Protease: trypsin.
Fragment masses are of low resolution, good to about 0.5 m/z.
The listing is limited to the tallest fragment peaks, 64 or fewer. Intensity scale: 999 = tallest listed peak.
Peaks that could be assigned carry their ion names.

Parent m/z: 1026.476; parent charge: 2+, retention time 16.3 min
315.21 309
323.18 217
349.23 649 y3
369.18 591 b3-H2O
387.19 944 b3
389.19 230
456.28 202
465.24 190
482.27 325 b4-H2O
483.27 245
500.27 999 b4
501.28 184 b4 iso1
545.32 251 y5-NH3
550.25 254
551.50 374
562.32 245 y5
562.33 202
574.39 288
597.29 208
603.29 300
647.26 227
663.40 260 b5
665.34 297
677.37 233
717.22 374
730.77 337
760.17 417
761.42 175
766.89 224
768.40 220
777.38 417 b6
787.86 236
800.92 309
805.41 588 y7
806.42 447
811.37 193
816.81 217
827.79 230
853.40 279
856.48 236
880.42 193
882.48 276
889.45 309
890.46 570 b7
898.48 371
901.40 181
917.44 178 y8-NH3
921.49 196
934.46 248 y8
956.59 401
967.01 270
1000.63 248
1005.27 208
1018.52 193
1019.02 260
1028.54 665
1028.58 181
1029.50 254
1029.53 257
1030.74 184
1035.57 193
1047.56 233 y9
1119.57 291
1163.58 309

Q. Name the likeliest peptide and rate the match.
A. {"EQEIYNIDLEENNVSSR": "99%"}